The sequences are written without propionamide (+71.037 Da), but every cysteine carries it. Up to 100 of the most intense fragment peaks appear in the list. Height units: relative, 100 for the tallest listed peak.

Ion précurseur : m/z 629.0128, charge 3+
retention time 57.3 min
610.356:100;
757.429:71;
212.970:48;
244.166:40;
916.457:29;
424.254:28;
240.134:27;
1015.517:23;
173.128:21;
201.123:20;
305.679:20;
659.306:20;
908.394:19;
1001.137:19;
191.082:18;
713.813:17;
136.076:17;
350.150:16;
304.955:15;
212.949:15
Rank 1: GTVVMKDGQVIFPAPTPK (strong, 90%)
Monoisotopic mass: 1884.0179 Da; Precursor error: -0.7 ppm; Matched intensity: 65%; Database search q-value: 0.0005; From protein: NAD(P) transhydrogenase, mitochondrial (NNT, P11024); Residues: 425-442; Residues whose order the peaks leave open: G1-Q9, P13-T16, P17-K18
What each peak is: TV-CO internal 173.128, TV internal 201.123, b3-H2O 240.134, y2 244.166, y6(2+) 305.679, y4-H2O 424.254, y6 610.356, y7 757.429, b9 916.457, b10 1015.517

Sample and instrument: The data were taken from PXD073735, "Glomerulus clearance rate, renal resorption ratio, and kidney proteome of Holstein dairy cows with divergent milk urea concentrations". In terms of species, the sample is from Bos taurus. Sample conditions: strain: German Holstein; material: kidney cortex and medulla; medium: total mixed ration, 15% crude protein. The protein sample was treated with trypsin for digestion. Measurements were performed with Q Exactive HF as the instrument.